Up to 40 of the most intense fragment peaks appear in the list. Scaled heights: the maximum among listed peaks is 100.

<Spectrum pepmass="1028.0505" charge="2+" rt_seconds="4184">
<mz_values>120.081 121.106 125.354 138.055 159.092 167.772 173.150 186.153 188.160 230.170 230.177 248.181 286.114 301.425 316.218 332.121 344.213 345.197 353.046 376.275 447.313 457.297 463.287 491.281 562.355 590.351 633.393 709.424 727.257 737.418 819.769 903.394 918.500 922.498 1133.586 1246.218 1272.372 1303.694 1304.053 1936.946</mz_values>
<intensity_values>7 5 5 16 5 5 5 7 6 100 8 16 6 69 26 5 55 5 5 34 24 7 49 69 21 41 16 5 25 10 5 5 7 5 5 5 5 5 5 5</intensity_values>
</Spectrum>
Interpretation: (tmt)-NFVFGQSGAGNNWAK(tmt) - 99%
Formula: C88[13C]8H141N23[15N]2O25; Error: +6.1 ppm; Intensity explained: 69%; Backbone bonds with an ion: 9 of 14; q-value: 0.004; Residues the ladder does not order: G5-Q6, S7-A9, G10-N12
Assigned peaks:
120.081: immonium F
159.092: immonium W
230.170: tag ion
286.114: int. GNN
316.218: a1
344.213: b1
376.275: y1
447.313: y2
463.287: a2
491.281: b2
562.355: a3
590.351: b3
633.393: y3
709.424: a4
737.418: b4
918.500: y6
922.498: b6
1133.586: y9

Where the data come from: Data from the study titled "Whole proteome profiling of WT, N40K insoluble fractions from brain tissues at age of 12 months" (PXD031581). Sample: Mus musculus. Recorded for this sample: run type: fraction series; material: hippocampus; time: 12 months of age; extract: RIPA-insoluble fraction (8 M urea, 2% SDS); tmt mix: wild type and N40K transgenic; fraction: 32. Proteolytic enzyme: trypsin. The measurements used Q Exactive HF as the mass spectrometer and HCD for fragmentation.